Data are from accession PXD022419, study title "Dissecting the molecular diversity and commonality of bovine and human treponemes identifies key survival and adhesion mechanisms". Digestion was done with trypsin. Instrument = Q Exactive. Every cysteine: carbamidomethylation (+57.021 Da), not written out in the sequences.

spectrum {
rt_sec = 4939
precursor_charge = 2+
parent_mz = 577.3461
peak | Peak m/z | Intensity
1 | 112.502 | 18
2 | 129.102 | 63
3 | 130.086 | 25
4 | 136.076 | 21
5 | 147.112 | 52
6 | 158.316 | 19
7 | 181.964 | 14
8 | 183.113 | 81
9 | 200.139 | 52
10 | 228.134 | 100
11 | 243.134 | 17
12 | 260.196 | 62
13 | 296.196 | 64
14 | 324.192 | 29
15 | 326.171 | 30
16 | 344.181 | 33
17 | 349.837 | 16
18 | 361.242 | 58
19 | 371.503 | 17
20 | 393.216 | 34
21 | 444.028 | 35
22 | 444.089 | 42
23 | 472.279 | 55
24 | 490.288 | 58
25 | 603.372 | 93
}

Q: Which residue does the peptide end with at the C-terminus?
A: Residue: lysine (K).

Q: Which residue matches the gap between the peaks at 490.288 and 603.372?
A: The match is leucine or isoleucine (L/I): gap 113.084, residue mass 113.084.

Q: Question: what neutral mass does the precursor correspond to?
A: Computed: 1152.678 Da. Method: (m/z − 1.00728) × 2.

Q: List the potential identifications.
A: [Gln->pyro-Glu]-QVLNIIETLK
P(correct): 99%

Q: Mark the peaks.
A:
129.10	y(1)-H2O
130.09	y(1)-NH3
147.11	y(1)
183.11	a(2)
200.14	internal-LN-CO
228.13	internal-LN
243.13	internal-IE
260.20	y(2)
296.20	a(3)
324.19	b(3)
326.17	internal-IET-H2O
344.18	internal-IET
361.24	y(3)
472.28	y(4)-H2O
490.29	y(4)
603.37	y(5)

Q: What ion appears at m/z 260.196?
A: What appears at m/z 260.196 is y(2), namely the last 2 residues (LK), charge 1+.

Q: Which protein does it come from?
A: DNA topoisomerase 1 (topA, A0AAE6ISX4, Treponema phagedenis), residues 236 to 245.